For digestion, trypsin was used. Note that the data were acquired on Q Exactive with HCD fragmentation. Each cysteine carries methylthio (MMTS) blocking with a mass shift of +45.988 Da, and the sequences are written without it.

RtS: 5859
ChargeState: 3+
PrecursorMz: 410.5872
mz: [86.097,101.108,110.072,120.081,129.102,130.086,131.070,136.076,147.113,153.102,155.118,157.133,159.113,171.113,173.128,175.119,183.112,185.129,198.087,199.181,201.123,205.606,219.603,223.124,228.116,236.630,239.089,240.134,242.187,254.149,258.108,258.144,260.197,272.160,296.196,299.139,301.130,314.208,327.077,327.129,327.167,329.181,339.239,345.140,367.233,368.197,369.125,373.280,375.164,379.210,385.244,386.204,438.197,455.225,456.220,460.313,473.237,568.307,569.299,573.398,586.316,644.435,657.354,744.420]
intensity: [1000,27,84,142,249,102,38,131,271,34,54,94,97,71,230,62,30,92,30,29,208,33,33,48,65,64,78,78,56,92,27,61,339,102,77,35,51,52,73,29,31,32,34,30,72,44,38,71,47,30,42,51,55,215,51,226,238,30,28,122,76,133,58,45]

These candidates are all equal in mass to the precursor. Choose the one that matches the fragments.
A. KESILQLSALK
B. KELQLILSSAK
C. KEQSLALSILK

C = KEQSLALSILK.

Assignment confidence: 99%
Fragment ions: y1+ (147.113), y2+ (260.197), y3+ (373.280), y4+ (460.313), y5+ (573.398), y6+ (644.435), b2+ (258.144), b3+ (386.204), b4+ (473.237), b5+ (586.316), b6+ (657.354), b6++ (329.181), y1-H2O+ (129.102), y1-NH3+ (130.086), y2-H2O+ (242.187), y6-NH3++ (314.208), b2-H2O+ (240.134), b3-H2O+ (368.197), b4-H2O+ (455.225), b4-H2O++ (228.116), b5-H2O+ (568.307), b5-NH3+ (569.299), a1+ (101.108), int LA-CO (157.133), int SL-CO (173.128), int SL-H2O (183.112), int LA (185.129), int SL (201.123), int SLA-H2O (254.149), int EQ (258.108), int SLA (272.160), int EQS-H2O (327.129), int EQS (345.140), int SLAL (385.244), L/I immonium (86.097)